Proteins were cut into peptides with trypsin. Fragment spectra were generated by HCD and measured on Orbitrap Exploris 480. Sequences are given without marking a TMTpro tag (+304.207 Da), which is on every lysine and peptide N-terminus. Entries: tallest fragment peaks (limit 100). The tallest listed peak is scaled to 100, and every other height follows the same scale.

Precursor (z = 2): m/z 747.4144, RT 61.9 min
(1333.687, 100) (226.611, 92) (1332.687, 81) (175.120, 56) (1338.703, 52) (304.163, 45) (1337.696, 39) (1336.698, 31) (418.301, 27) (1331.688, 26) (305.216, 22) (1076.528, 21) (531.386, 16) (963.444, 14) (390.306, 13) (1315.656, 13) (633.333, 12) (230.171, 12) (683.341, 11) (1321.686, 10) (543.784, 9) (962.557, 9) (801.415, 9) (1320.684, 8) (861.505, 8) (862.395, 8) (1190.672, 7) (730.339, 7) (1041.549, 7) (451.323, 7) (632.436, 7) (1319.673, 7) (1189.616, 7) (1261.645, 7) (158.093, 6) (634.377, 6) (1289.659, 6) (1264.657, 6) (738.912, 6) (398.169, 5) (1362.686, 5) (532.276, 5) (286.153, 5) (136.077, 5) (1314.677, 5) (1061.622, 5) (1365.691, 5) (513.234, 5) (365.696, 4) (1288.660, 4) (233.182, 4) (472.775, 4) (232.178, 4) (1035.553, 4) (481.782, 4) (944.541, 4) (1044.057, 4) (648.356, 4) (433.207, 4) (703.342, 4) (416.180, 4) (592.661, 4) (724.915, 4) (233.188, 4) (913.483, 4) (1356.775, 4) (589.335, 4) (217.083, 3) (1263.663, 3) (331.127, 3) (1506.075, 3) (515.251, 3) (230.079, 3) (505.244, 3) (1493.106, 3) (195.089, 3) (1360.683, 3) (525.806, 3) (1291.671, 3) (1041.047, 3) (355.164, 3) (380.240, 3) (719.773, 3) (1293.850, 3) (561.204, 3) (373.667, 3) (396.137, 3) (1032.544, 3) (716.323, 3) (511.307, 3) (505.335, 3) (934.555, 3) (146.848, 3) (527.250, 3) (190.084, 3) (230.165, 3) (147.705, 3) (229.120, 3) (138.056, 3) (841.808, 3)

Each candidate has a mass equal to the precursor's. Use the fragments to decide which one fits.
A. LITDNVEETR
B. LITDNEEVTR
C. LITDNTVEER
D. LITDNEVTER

LITDNTVEER, labeled C.

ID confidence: 0.99
Peak labels: y1-NH3 158.093, y1 175.120, y2-H2O 286.153, y2 304.163, tag ion 305.216, internal-TDN 331.127, a1 390.306, y3-NH3 416.180, b1 418.301, y3 433.207, y4-NH3 515.251, b2 531.386, y4 532.276, b3 632.436, y6-NH3 730.339, b5 861.505, y7 862.395, a6 934.555, b6-H2O 944.541, b6 962.557, y8 963.444, b7 1061.622, y9 1076.528, b8 1190.672